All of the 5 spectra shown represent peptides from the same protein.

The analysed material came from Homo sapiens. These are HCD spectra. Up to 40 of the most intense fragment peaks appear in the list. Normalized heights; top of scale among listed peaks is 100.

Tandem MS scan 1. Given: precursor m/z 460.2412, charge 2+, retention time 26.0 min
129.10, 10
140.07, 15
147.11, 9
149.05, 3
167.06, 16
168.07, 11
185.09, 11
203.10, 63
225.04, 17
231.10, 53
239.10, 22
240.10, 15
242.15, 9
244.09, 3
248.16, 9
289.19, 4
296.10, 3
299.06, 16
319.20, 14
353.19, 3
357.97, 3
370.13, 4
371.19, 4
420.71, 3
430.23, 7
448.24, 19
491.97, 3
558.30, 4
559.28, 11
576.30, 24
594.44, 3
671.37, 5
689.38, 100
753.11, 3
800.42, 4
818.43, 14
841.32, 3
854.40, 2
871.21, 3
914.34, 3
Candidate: TELQEATK (confidence 99%)
Explained peaks: 129.10 = y1-H2O | 147.11 = y1 | 203.10 = a2 | 231.10 = b2 | 242.15 = int. LQ | 248.16 = y2 | 319.20 = y3 | 353.19 = int. ELQ-H2O | 371.19 = int. ELQ | 430.23 = y4-H2O | 448.24 = y4 | 558.30 = y5-H2O | 559.28 = y5-NH3 | 576.30 = y5 | 671.37 = y6-H2O | 689.38 = y6 | 800.42 = y7-H2O | 818.43 = y7

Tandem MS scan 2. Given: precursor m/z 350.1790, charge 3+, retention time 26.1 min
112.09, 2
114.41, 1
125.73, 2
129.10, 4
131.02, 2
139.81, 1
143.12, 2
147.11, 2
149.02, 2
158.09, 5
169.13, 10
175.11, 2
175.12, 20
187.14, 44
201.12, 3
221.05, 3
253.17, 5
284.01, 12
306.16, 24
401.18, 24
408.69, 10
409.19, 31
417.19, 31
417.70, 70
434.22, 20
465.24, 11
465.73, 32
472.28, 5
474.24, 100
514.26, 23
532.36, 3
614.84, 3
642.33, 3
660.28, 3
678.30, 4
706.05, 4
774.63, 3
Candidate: TLREDQMR (confidence 99%)
Explained peaks: 112.09 = immonium R-NH3 | 158.09 = y1-NH3 | 175.12 = y1 | 187.14 = a2 | 306.16 = y2 | 401.18 = int. RED | 408.69 = y6-H2O++ | 409.19 = y6-NH3++ | 417.19 = y3-NH3 | 417.70 = y6++ | 434.22 = y3 | 465.24 = y7-H2O++ | 465.73 = y7-NH3++ | 474.24 = y7++ | 514.26 = int. LRED | 660.28 = y5-H2O | 678.30 = y5

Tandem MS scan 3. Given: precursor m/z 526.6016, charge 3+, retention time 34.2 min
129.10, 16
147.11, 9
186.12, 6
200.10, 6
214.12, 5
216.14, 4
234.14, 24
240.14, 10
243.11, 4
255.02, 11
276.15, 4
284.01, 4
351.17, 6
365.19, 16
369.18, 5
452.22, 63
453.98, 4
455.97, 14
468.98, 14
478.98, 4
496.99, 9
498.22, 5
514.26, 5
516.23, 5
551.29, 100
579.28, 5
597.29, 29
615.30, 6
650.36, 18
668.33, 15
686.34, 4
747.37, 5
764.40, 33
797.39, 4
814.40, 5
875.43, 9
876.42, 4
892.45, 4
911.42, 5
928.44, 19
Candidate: EKEEVAQNVVSMSK (confidence 99%)
Explained peaks: 129.10 = y1-H2O | 147.11 = y1 | 186.12 = int. NV-CO | 200.10 = int. AQ | 214.12 = int. NV | 216.14 = y2-H2O | 234.14 = y2 | 240.14 = b2-H2O | 243.11 = int. QN | 276.15 = y5++ | 365.19 = y3 | 369.18 = b3-H2O | 452.22 = y4 | 498.22 = b4-H2O | 514.26 = b9++ | 516.23 = b4 | 551.29 = y5 | 597.29 = b5-H2O | 615.30 = b5 | 650.36 = y6 | 668.33 = b6-H2O | 686.34 = b6 | 747.37 = y7-NH3 | 764.40 = y7 | 814.40 = b7 | 875.43 = y8-NH3 | 892.45 = y8 | 911.42 = b8-NH3 | 928.44 = b8

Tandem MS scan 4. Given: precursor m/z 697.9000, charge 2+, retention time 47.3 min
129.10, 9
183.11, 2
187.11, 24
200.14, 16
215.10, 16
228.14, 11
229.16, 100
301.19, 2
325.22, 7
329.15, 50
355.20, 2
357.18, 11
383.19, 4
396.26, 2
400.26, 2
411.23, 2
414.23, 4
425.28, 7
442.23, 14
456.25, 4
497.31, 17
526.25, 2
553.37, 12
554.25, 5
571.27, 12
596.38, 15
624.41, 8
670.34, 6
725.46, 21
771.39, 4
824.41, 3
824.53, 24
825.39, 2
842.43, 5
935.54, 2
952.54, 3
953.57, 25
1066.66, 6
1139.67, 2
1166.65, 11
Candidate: DVNLEVTAKPVPL (confidence 99%)
Explained peaks: 187.11 = a2 | 200.14 = int. AK | 215.10 = b2 | 228.14 = int. NL | 229.16 = y2 | 301.19 = int. TAK | 325.22 = int. KPV | 329.15 = b3 | 357.18 = int. NLE | 396.26 = int. AKPV | 400.26 = int. VTAK | 414.23 = a4 | 425.28 = y4 | 442.23 = b4 | 553.37 = y5 | 554.25 = b5-NH3 | 571.27 = b5 | 624.41 = y6 | 670.34 = b6 | 725.46 = y7 | 771.39 = b7 | 824.41 = b8-H2O | 824.53 = y8 | 825.39 = b8-NH3 | 842.43 = b8 | 953.57 = y9 | 1066.66 = y10 | 1166.65 = b11

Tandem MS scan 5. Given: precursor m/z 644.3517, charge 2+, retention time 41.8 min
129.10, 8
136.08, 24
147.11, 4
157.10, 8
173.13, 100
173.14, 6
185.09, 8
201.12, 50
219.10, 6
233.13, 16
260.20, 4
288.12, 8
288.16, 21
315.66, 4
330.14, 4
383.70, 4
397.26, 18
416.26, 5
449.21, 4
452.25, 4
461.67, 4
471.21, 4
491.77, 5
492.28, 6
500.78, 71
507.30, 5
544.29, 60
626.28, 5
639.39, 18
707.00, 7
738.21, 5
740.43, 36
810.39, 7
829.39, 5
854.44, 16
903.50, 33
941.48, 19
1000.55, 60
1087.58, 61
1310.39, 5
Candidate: TVSPYTEIHLK (confidence 99%)
Explained peaks: 129.10 = y1-H2O | 136.08 = immonium Y | 147.11 = y1 | 157.10 = int. SP-CO | 173.13 = a2 | 185.09 = int. SP | 201.12 = b2 | 260.20 = y2 | 288.16 = b3 | 397.26 = y3 | 449.21 = int. SPYT | 452.25 = y7++ | 491.77 = y8-H2O++ | 492.28 = y8-H2O++ iso1 | 500.78 = y8++ | 544.29 = y9++ | 639.39 = y5 | 740.43 = y6 | 903.50 = y7 | 1000.55 = y8 | 1087.58 = y9

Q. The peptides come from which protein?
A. N-myc-interactor (NMI, Q13287).

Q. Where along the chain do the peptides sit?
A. TELQEATK (49-56), EKEEVAQNVVSMSK (110-123), DVNLEVTAKPVPL (130-142), TLREDQMR (167-174), TVSPYTEIHLK (234-244).

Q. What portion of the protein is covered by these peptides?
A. 18% of the sequence (54 out of 307 residues).